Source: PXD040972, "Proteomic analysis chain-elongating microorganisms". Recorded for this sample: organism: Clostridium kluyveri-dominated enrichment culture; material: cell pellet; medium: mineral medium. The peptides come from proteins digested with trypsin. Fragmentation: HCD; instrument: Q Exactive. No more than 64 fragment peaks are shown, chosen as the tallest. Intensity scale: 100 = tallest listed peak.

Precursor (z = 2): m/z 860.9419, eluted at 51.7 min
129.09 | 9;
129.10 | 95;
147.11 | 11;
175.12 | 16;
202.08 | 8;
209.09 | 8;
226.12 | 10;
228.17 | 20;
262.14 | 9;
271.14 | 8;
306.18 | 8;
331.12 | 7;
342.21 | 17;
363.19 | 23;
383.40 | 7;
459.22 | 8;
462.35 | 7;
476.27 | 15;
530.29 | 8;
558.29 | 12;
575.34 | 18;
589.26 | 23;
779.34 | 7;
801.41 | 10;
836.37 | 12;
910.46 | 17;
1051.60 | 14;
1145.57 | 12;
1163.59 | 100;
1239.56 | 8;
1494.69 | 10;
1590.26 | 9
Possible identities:
1. VKNSEPGVGYDVLTDK, probability 99%
PTMs: none | Precursor mass error: +0.8 ppm | Matched intensity: 74% | Cleavages seen: 9 of 15 | Neutral mass: 1719.869 Da | Residues whose order the peaks leave open: V1-K2, S4-E5, P6-V8, G9-D11
Explained peaks:
y1-H2O: 129.10
y1: 147.11
internal NS: 202.08
b2: 228.17
y2: 262.14
internal NSE: 331.12
b3: 342.21
y3: 363.19
internal KNSE: 459.22
y4: 476.27
a5: 530.29
b5: 558.29
y5: 575.34
internal PGVGYD: 589.26
y8: 910.46
y11-H2O: 1145.57
y11: 1163.59